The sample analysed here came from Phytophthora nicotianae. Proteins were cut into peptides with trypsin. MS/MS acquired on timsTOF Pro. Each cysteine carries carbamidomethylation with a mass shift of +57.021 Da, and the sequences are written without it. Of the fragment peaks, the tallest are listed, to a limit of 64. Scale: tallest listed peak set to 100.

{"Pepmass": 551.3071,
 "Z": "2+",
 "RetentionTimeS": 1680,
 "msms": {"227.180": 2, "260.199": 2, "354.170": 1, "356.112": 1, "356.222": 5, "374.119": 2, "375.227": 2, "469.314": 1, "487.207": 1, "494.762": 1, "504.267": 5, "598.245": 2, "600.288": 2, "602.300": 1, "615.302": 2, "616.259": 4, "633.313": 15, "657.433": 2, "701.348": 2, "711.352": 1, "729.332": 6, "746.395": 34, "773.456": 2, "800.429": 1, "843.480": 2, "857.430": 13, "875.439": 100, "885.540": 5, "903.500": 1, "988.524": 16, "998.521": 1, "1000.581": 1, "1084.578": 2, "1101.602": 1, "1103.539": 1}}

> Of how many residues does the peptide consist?
9 residues in total.

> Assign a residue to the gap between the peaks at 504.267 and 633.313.
They sit 129.046 apart, and that matches glutamate (E) (residue mass 129.043).

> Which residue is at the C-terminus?
Lysine, symbol K.

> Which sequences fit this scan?
LIELEEDLK
Assignment confidence: high
Alternative assignments: none found

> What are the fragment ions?
875.439: y7
746.395: y6
988.524: y8
633.313: y5
857.430: y7-H2O
356.222: b3
504.267: y4
375.227: y3
615.302: y5-H2O
374.119: int(EED)
260.199: y2
494.762: y8²⁺
1101.602: parent
487.207: int(LEED)
356.112: int(EED-H2O)